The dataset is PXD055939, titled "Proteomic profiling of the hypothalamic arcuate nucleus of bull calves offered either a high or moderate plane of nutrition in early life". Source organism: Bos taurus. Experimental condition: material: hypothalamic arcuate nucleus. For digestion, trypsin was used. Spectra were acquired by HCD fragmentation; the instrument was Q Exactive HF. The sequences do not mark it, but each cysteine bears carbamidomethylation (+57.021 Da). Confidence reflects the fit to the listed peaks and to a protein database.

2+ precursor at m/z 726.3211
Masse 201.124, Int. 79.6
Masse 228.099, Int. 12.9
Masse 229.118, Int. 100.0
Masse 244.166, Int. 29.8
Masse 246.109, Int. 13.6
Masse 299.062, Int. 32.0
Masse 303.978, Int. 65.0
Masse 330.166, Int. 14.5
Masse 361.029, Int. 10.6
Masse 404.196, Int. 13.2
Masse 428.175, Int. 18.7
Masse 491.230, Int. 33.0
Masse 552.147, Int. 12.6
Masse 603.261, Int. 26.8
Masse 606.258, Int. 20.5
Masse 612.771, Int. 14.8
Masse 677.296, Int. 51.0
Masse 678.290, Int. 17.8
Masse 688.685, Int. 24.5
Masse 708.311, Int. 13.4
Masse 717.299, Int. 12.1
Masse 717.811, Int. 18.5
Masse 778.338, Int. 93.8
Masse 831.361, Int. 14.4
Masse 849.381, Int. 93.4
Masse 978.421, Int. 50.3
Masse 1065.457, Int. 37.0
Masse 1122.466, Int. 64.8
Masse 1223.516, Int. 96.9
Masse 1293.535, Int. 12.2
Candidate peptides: {"VETGSEATADSCPK": "secure"}
Modifications: only the fixed ones | Chemical formula: C57H94N16O26S | Calculated mass: 1450.6246 Da | Matched intensity: 79% | Bond coverage: 11 of 13 | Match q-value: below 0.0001 | Measured neutral mass: 1450.628 Da | Stretches of unproven order: V1-E2, P13-K14
Peak annotations: y2 (244.166), y3 (404.196), y4 (491.230), y5 (606.258), y6 (677.296), y7 (778.338), y8 (849.381), y9 (978.421), y10 (1065.457), y11 (1122.466), y12 (1223.516), b2 (229.118), b3 (330.166), b6 (603.261), y8-H2O (831.361), a2 (201.124), p-NH3++ (717.811), int(TGS-H2O) (228.099), int(TGS) (246.109)